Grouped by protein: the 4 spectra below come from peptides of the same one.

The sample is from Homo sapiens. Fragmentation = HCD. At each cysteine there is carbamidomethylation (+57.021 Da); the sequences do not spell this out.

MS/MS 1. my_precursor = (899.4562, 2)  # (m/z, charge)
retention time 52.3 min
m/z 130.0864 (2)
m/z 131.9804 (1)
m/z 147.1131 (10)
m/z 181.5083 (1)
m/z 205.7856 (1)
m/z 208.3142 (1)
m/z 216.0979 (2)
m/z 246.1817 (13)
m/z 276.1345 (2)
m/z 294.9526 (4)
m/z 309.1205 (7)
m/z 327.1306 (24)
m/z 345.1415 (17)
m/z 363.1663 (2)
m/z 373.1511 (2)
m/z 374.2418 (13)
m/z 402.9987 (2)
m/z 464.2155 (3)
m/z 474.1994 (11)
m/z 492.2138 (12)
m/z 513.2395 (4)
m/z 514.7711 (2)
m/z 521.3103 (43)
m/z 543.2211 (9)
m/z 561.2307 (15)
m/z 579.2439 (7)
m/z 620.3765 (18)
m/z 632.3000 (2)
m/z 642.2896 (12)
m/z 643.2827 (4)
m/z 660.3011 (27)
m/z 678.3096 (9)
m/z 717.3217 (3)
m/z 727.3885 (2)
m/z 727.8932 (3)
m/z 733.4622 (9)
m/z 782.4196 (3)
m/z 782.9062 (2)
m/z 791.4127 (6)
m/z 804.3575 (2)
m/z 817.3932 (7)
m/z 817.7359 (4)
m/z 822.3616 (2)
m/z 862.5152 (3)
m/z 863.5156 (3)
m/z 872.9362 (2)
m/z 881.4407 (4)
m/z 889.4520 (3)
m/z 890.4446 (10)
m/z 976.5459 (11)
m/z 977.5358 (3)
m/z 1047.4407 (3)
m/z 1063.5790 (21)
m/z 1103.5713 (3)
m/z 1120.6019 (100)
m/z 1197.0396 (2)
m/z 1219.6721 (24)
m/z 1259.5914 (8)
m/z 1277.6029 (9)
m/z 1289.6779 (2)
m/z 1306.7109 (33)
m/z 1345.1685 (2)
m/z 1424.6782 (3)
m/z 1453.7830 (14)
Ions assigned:
- y1-NH3, 130.0864
- y1, 147.1131
- int(SQ), 216.0979
- y2, 246.1817
- int(QF), 276.1345
- b3-H2O, 327.1306
- b3, 345.1415
- int(SQF), 363.1663
- y3, 374.2418
- a4, 464.2155
- b4-H2O, 474.1994
- b4, 492.2138
- y4, 521.3103
- b5-H2O, 561.2307
- b5, 579.2439
- y5, 620.3765
- b6-H2O, 660.3011
- b6, 678.3096
- b7-H2O, 717.3217
- y13++, 727.3885
- y13++ isotope, 727.8932
- y6, 733.4622
- y14-H2O++, 782.4196
- y14-NH3++, 782.9062
- y14++, 791.4127
- b8-H2O, 804.3575
- b8, 822.3616
- y7, 862.5152
- y7 isotope, 863.5156
- parent-H2O++, 890.4446
- y8, 976.5459
- b10-H2O, 1047.4407
- y9, 1063.5790
- y10-NH3, 1103.5713
- y10, 1120.6019
- y11, 1219.6721
- b12-H2O, 1259.5914
- b12, 1277.6029
- y12-NH3, 1289.6779
- y12, 1306.7109
- b13, 1424.6782
- y13, 1453.7830
ID: ESQFSVGSNELVFQVK (99%)

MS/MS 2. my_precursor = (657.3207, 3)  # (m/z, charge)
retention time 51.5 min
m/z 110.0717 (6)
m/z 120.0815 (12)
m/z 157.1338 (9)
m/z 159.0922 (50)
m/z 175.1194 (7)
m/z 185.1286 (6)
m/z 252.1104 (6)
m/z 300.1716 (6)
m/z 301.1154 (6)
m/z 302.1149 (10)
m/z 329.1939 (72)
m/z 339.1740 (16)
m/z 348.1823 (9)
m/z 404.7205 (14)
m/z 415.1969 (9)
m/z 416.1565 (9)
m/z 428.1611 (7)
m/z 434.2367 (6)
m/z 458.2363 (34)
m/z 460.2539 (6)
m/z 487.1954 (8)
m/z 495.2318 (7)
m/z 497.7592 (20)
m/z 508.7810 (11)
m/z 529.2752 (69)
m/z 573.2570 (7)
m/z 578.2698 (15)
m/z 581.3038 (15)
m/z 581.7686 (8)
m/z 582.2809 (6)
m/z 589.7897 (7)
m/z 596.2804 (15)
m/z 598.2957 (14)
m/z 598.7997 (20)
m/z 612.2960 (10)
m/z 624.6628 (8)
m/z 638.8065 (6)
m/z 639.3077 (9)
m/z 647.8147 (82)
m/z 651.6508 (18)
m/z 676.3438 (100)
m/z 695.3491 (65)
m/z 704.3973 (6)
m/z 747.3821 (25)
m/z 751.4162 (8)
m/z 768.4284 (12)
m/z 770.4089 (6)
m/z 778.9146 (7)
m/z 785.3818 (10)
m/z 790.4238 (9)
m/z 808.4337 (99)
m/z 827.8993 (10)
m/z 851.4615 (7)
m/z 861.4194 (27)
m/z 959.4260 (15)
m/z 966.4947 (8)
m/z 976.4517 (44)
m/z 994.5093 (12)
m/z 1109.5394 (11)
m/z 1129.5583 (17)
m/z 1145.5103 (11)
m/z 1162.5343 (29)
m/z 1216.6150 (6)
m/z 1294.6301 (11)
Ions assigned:
- imm(H), 110.0717
- imm(F), 120.0815
- imm(W), 159.0922
- y1, 175.1194
- b2, 252.1104
- int(LW), 300.1716
- int(DNA), 301.1154
- int(WD), 302.1149
- y3, 329.1939
- b7-H2O++, 339.1740
- b7++, 348.1823
- b8++, 404.7205
- int(LWD), 415.1969
- int(WDN), 416.1565
- y4, 458.2363
- int(WDNA), 487.1954
- b5, 495.2318
- b9++, 497.7592
- y5, 529.2752
- y10-NH3++, 573.2570
- b6-H2O, 578.2698
- y10++, 581.7686
- b6, 596.2804
- b11++, 612.2960
- b12-H2O++, 638.8065
- b12-H2O++ isotope, 639.3077
- b12++, 647.8147
- parent-NH3+++, 651.6508
- y6, 676.3438
- b7, 695.3491
- y7, 747.3821
- b8-H2O, 790.4238
- b8, 808.4337
- y8, 861.4194
- y9-NH3, 959.4260
- y9, 976.4517
- b9, 994.5093
- b10, 1109.5394
- y10-NH3, 1145.5103
- y10, 1162.5343
- b12, 1294.6301
ID: HNATATVLWDNAFAEPGR (99%)

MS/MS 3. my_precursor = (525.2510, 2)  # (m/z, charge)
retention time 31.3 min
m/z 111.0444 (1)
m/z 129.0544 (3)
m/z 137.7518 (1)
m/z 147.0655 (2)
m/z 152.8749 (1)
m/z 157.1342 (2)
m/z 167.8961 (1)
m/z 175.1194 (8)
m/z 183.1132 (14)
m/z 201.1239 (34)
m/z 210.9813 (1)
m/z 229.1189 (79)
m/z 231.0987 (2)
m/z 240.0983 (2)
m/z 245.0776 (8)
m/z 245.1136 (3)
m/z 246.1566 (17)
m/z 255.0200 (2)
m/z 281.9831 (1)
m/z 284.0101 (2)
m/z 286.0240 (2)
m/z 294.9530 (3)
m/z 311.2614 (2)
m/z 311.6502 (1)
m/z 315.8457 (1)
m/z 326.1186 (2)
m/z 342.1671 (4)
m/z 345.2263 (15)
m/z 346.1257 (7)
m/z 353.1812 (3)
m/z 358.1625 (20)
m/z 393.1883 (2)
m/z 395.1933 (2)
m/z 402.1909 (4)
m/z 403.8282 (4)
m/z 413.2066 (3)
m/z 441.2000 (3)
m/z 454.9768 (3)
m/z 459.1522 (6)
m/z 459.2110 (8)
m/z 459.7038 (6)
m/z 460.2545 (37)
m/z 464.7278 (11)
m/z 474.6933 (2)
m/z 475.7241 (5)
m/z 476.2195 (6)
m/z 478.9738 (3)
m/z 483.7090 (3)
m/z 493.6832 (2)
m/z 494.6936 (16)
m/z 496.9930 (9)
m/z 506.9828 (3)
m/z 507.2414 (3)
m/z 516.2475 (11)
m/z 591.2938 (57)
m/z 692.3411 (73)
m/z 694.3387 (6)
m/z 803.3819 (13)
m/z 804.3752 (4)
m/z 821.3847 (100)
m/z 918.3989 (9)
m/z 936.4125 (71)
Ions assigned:
- y1, 175.1194
- a2, 201.1239
- b2, 229.1189
- int(ET), 231.0987
- int(DE), 245.0776
- y2, 246.1566
- y3, 345.2263
- int(DET), 346.1257
- b3, 358.1625
- y7-H2O++, 402.1909
- b4-H2O, 441.2000
- b4, 459.2110
- y8-H2O++, 459.7038
- y4, 460.2545
- parent-H2O++, 516.2475
- y5, 591.2938
- y6, 692.3411
- y7-H2O, 803.3819
- y7, 821.3847
- y8-H2O, 918.3989
- y8, 936.4125
ID: LDETMDVAR (99%)

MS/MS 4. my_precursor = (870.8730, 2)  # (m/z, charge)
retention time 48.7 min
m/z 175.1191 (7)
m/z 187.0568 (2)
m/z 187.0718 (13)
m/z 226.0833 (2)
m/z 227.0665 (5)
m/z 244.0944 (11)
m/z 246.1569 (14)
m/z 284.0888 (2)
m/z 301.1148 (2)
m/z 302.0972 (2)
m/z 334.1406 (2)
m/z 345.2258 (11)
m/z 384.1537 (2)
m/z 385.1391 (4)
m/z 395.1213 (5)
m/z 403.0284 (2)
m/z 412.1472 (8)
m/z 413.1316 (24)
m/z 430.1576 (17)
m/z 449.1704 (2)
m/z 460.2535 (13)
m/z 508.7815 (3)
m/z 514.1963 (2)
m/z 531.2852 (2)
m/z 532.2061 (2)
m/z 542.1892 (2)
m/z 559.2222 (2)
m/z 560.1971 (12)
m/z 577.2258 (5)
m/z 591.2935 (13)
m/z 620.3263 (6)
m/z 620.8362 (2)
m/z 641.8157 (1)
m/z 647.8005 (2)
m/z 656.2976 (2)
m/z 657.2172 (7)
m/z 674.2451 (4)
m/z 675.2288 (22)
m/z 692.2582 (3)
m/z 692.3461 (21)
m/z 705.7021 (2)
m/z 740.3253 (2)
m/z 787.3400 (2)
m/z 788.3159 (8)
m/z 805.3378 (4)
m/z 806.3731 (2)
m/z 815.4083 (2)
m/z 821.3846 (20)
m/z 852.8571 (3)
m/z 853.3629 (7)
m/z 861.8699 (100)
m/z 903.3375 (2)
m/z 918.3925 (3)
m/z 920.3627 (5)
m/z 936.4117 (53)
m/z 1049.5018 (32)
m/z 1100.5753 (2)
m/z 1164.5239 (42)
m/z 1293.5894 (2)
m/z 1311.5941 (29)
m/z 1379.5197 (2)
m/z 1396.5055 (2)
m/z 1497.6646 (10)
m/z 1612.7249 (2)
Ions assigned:
- y1, 175.1191
- int(GE), 187.0718
- b2-H2O, 226.0833
- b2-NH3, 227.0665
- b2, 244.0944
- y2, 246.1569
- b3-NH3, 284.0888
- b3, 301.1148
- int(DGE), 302.0972
- int(GEF), 334.1406
- y3, 345.2258
- b4-H2O, 412.1472
- b4-NH3, 413.1316
- b4, 430.1576
- int(DGEF), 449.1704
- y4, 460.2535
- b5-H2O, 559.2222
- b5-NH3, 560.1971
- b5, 577.2258
- y5, 591.2935
- y11++, 656.2976
- b6-H2O, 674.2451
- b6-NH3, 675.2288
- b6, 692.2582
- y6, 692.3461
- y13-H2O++, 740.3253
- b7-NH3, 788.3159
- b7, 805.3378
- y7, 821.3846
- parent-H2O++, 861.8699
- b8-NH3, 903.3375
- y8-H2O, 918.3925
- b8, 920.3627
- y8, 936.4117
- y9, 1049.5018
- y10, 1164.5239
- y11-H2O, 1293.5894
- y11, 1311.5941
- y13, 1497.6646
ID: QDGEFDLDETMDVAR (99%)

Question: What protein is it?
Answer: Signal transducer and activator of transcription 5A (STAT5A, P42229).

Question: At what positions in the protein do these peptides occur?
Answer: ESQFSVGSNELVFQVK (445-460), HNATATVLWDNAFAEPGR (476-493), QDGEFDLDETMDVAR (748-762), LDETMDVAR (754-762).

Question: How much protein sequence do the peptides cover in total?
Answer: 49 out of 794 residues (6%).